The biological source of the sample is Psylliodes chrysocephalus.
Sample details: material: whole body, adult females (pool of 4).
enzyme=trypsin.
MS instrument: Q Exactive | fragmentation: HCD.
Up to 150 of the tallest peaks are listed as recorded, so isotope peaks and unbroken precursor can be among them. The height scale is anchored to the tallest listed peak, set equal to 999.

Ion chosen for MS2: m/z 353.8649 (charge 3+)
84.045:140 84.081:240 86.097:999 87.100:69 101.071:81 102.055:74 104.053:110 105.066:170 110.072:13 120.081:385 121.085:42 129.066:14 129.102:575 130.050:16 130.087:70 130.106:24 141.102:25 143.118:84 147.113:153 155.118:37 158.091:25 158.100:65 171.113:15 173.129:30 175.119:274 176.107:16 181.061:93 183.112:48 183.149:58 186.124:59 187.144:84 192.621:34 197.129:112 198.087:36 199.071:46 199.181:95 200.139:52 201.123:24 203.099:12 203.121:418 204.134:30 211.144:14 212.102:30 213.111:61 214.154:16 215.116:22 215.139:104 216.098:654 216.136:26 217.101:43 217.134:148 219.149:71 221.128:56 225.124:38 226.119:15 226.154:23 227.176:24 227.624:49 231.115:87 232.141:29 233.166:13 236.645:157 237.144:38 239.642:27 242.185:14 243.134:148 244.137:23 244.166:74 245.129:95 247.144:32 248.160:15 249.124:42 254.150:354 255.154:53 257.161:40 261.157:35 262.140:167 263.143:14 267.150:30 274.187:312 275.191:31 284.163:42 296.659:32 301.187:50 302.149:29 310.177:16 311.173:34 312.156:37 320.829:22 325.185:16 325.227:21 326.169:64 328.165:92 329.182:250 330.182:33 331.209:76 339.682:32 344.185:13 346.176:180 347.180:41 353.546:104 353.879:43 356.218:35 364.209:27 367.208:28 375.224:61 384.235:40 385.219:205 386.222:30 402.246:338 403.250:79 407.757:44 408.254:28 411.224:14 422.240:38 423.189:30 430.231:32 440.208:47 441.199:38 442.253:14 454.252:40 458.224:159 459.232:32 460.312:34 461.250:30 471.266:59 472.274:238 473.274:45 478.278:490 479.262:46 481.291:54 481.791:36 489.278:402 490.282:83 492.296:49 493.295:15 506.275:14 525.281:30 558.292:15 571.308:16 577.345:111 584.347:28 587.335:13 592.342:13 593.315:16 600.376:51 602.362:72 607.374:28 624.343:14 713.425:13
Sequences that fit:
1) SQLELSQVR | confident
Modifications: none; Calculated monoisotopic mass: 1058.5720 Da; Mass error: +0.8 ppm; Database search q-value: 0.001; From protein: Myosin heavy chain, muscle (PSYICH_LOCUS1747, A0A9P0CBR1); Location: 1558-1566; Order not shown by the fragments: S1-Q2
Marked peaks: y_1+ (175.119); y_2+ (274.187); y_3+ (402.246); y_4+ (489.278); y_5+ (602.362); b_2+ (216.098); b_3+ (329.182); b_4+ (458.224); b_5+ (571.308); y_1-NH3+ (158.091); y_2-NH3+ (257.161); y_3-H2O+ (384.235); y_3-NH3+ (385.219); y_4-H2O+ (471.266); y_5-H2O+ (584.347); b_2-H2O+ (198.087); b_2-NH3+ (199.071); b_3-H2O+ (311.173); b_3-NH3+ (312.156); b_4-NH3+ (441.199); a_3+ (301.187); a_4+ (430.231); internal LEL (356.218); E-H2O immonium (84.045); L/I immonium (86.097); Q immonium (101.071); E immonium (102.055); L/I immonium isotope (87.100); b_2+ isotope (217.101); y_2+ isotope (275.191); b_3+ isotope (330.182); y_3-NH3+ isotope (386.222); y_3+ isotope (403.250); b_4+ isotope (459.232); y_4+ isotope (490.282)